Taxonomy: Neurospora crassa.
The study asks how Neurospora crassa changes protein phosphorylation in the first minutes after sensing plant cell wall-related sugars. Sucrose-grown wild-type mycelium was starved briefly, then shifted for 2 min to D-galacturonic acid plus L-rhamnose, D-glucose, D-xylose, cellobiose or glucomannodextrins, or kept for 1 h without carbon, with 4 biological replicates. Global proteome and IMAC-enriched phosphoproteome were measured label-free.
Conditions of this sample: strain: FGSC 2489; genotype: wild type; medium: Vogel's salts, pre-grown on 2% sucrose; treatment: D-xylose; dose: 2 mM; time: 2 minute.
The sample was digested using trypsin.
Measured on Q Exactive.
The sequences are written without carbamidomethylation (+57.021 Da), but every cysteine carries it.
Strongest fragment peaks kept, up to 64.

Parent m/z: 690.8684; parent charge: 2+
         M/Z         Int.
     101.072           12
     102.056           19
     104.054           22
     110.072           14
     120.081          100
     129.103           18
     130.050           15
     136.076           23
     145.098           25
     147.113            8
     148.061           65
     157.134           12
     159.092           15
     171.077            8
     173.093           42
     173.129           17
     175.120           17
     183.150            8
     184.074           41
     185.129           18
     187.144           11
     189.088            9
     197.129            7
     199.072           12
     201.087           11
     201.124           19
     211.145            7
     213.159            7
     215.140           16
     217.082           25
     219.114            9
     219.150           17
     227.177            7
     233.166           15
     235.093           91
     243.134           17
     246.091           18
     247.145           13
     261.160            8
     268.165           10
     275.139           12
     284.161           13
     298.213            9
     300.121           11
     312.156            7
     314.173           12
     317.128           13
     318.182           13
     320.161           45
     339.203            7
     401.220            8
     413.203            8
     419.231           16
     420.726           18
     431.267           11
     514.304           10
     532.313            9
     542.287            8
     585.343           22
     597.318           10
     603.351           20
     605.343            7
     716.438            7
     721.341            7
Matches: {"TAFVLALESTLSE": "99%"}
Modifications: none
Formula: C62H101N13O22
Calculated mass: 1379.7184 Da
Error: +2.8 ppm
Explained intensity: 66%
Cleavages seen: 8 of 12
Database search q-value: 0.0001
Source protein: 1,4-alpha-glucan-branching enzyme (NCU05429, V5IQZ6)
Position in protein: 693-705
Taxon: Neurospora crassa
Precursor neutral mass: 1379.722 Da
Ion assignments:
- immonium F, 120.081
- y2, 235.093
- y1, 148.061
- b3, 320.161
- b2, 173.093
- a2, 145.098
- y2-H2O, 217.082
- b6-H2O, 585.343
- b6, 603.351
- internal-LS, 201.124
- immonium E, 102.056
- internal-LA, 185.129
- internal-LE, 243.134
- internal-FV-CO, 219.150
- internal-LS-CO, 173.129
- b4, 419.231
- internal-TL, 215.140
- y1-H2O, 130.050
- internal-AFV, 318.182
- internal-FV, 247.145
- internal-ALE, 314.173
- internal-LA-CO, 157.134
- internal-TL-CO, 187.144
- internal-AFVL, 431.267
- b5-H2O, 514.304
- internal-LAL, 298.213
- internal-ST, 189.088
- b5, 532.313
- internal-AF, 219.114
- internal-ST-H2O, 171.077
- b4-H2O, 401.220
- internal-TL-H2O, 197.129
- internal-VL, 213.159
- b7, 716.438